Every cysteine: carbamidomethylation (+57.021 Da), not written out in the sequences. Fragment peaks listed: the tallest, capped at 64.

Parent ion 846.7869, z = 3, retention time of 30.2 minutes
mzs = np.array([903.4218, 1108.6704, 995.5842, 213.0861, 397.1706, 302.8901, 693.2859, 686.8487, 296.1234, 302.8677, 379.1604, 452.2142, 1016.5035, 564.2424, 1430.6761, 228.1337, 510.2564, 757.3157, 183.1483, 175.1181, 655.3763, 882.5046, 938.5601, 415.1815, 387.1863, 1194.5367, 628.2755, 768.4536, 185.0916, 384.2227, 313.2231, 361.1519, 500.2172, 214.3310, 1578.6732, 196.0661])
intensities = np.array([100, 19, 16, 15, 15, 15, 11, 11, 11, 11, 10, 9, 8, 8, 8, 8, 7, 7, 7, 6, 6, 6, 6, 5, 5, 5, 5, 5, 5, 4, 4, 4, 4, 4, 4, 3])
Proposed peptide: VKAENIIGLGLPDTTIPIECQEK
Probability: 90%
Chemical formula: C111H188N28O37S
Explained intensity: 66%
Organism: Mus musculus
Measured neutral mass: 2537.339 Da
Order not shown by the fragments: V1-I6, G8-L9, P12-T15, P17-I18, C20-K23
What each peak is: 185.0916 int. PD-28; 213.0861 int. PD; 228.1337 int. NI; 387.1863 y3-17; 415.1815 int. PDTT; 452.2142 y7^2; 500.2172 int. PIEC; 564.2424 y4; 628.2755 int. PIECQ; 655.3763 b6; 693.2859 y5; 757.3157 int. PIECQE; 768.4536 b7; 903.4218 y7; 938.5601 b9; 995.5842 b10; 1016.5035 y8; 1108.6704 b11; 1430.6761 y12

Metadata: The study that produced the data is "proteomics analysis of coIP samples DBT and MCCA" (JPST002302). The sample comes from Mus musculus. Conditions of this sample: genotype: wild type; treatment: anti-MCCA antibody pull-down. For digestion, trypsin was used. Acquisition details: instrument Q Exactive, fragmentation HCD.